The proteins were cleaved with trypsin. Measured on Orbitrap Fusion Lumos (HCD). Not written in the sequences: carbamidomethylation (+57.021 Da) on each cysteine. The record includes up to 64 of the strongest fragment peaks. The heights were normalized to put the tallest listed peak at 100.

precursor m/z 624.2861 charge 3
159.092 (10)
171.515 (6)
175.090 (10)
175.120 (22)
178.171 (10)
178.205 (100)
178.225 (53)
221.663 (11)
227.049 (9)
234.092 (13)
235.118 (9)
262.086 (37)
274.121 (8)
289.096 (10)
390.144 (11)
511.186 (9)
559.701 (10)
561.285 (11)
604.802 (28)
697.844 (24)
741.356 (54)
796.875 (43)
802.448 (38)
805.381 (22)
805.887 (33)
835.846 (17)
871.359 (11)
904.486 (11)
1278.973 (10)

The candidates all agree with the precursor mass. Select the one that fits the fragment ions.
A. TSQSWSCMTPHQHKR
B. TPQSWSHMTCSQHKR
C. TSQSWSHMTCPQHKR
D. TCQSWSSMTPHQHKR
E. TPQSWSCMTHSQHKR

Candidate D, TCQSWSSMTPHQHKR. Series b and y, matched ions: 2 for A, 1 for B, 1 for C, 9 for D and 1 for E.

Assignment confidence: 0.99
Ion assignments: [(741.356, "y12(2+)"), (796.875, "y13-17(2+)"), (802.448, "y6"), (262.086, "b2"), (805.887, "y13(2+) isotope"), (604.802, "y10(2+)"), (697.844, "y11(2+)"), (805.381, "y13(2+)"), (175.120, "y1"), (234.092, "a2"), (390.144, "b3"), (561.285, "y9(2+)"), (289.096, "int. CQ"), (159.092, "imm W"), (235.118, "int. PH"), (274.121, "int. SW")]